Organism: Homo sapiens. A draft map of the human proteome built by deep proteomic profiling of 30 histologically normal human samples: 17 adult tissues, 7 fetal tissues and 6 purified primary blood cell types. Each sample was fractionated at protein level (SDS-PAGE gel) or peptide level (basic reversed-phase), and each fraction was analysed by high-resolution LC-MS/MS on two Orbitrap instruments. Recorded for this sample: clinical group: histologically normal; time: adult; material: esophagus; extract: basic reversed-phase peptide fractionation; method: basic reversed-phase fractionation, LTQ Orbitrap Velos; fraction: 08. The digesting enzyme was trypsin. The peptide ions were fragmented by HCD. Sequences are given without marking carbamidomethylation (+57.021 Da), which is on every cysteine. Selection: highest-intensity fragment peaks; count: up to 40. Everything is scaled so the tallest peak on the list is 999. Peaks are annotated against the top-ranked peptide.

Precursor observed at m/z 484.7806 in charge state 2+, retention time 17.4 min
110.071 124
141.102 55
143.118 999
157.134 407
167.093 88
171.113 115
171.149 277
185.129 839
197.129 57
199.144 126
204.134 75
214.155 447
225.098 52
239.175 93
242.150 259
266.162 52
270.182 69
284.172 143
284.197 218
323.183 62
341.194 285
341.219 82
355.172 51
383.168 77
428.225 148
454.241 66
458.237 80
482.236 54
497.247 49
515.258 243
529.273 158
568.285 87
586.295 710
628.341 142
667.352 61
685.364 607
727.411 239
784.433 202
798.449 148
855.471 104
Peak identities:
143.12,a1
586.30,y6
685.36,y7
341.19,y3
515.26,y5
284.20,b2
428.23,y4
798.45,y8
110.07,immonium H
171.11,b1
568.29,y6-H2O
383.17,internal-ASSH
204.13,y2
323.18,y3-H2O
667.35,y7-H2O
225.10,internal-SH
497.25,y5-H2O
Top hit: (+42.01)-KIVASSHGK, very strong, 99%
Modified residues: acetylation on the N-terminus
Molecular formula: C42H73N13O13
Matched intensity: 50%
Backbone bonds with an ion: 7 of 8
Source protein: SWI/SNF-related matrix-associated actin-dependent regulator of chromatin subfamily B member 1 (SMARCB1, Q12824)
Protein positions: 62-70
Species: Homo sapiens
Observed mass: 967.547 Da
Order not fixed by the main ion series: G8-K9